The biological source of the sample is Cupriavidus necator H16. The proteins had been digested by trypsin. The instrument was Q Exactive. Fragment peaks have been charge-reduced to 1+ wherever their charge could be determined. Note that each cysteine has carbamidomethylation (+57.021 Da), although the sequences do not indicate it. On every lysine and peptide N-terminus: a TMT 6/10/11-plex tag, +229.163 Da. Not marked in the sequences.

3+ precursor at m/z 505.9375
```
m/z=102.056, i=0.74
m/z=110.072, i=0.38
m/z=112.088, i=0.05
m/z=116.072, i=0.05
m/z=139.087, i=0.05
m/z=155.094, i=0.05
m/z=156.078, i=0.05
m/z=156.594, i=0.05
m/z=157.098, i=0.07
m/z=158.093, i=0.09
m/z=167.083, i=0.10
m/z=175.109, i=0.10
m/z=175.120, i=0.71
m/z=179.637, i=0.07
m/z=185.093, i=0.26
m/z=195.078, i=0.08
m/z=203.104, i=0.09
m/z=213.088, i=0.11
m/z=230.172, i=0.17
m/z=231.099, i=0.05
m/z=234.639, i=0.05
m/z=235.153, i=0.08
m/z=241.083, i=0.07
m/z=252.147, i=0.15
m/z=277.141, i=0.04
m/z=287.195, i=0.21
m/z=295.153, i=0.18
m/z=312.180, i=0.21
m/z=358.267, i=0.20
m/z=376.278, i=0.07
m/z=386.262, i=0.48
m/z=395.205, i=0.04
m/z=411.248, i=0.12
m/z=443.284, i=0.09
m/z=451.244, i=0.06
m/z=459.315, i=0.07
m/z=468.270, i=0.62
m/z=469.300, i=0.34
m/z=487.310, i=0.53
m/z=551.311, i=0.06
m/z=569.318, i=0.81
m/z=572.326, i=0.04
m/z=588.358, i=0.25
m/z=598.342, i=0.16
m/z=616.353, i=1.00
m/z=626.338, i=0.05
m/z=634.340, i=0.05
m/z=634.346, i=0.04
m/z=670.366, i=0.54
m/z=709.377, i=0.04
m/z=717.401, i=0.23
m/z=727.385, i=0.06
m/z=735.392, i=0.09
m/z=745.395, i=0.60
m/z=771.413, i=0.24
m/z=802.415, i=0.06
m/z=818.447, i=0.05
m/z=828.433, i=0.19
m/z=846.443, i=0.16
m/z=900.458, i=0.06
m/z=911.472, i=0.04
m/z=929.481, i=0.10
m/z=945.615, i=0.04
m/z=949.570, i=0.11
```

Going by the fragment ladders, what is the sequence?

The precursor has m/z 505.9375 and charge 3+, which gives a neutral mass of 1514.791 Da.

Reading from the C-terminal end, the y series starts at water plus a proton (19.018):
y1 175.120: +156.102 = R
y2 312.180: +137.060 = H
y3 411.248: +99.068 = V
y4 468.270: +57.022 = G
y5 569.318: +101.048 = T
y6 670.366: +101.048 = T
y7 771.413: +101.047 = T
y8 900.458: +129.045 = E
MH+ minus the last y ion: 615.34 = an unread stretch

b series, read from the N-terminus, starting from a proton (1.007):
b1 287.195: +286.188 = G with the terminal +229.16
b2 386.262: +99.067 = V
b3 487.310: +101.048 = T
b4 616.353: +129.043 = E
b5 745.395: +129.042 = E
b6 846.443: +101.048 = T

The spectrum matches GVTEETTTGVHR, whose calculated mass is 1514.789 Da.

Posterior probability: 99%
Fragment annotation: 175.120 y1, 312.180 y2, 156.594 y2^2+, 411.248 y3, 468.270 y4, 234.639 y4^2+, 569.318 y5, 670.366 y6, 771.413 y7, 900.458 y8, 287.195 b1, 386.262 b2, 487.310 b3, 616.353 b4, 745.395 b5, 846.443 b6, 158.093 y1-NH3, 295.153 y2-NH3, 451.244 y4-NH3, 551.311 y5-H2O, 469.300 b3-H2O, 598.342 b4-H2O, 727.385 b5-H2O, 828.433 b6-H2O, 929.481 b7-H2O, 358.267 a2, 459.315 a3, 588.358 a4, 717.401 a5, 818.447 a6, 157.098 int. GV, 175.109 int. TT-CO, 185.093 int. TT-H2O, 203.104 int. TT, 213.088 int. TE-H2O, 231.099 int. TE, 395.205 int. TGVH, 102.056 imm. E, 110.072 imm. H, 112.088 imm. R-NH3, 230.172 cleaved tag